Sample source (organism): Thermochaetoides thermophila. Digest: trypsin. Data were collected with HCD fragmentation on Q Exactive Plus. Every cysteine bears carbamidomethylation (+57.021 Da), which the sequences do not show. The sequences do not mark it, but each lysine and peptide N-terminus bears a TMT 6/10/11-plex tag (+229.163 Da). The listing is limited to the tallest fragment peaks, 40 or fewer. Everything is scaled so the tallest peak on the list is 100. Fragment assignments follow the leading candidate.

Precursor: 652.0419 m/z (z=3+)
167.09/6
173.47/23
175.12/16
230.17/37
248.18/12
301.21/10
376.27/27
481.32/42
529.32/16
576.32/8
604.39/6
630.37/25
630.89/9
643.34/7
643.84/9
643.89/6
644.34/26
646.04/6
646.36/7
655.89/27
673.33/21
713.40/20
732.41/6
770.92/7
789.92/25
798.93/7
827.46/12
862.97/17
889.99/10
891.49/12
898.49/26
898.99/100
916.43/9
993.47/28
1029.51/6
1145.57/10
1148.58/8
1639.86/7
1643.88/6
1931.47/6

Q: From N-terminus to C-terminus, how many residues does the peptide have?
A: The peptide is 11 residues long.

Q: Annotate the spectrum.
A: y1 = 376.27, y3 = 604.39, y4++ = 481.32, y7++ = 655.89, y8++ = 713.40, y9++ = 770.92, y10++ = 827.46, b1 = 301.21, b3 = 529.32, b4 = 644.34, b7 = 993.47, b9++ = 732.41, b10++ = 789.92, precursor-H2O+++ = 646.04, precursor-NH3+++ = 646.36, whole tag = 230.17

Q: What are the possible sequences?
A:
#1 ALN(deam)DYADKLDK (confidence 99%)

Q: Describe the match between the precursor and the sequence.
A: Calc. m/z 652.0415, error +0.6 ppm.

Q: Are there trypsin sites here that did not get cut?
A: It contains 1, located after K8.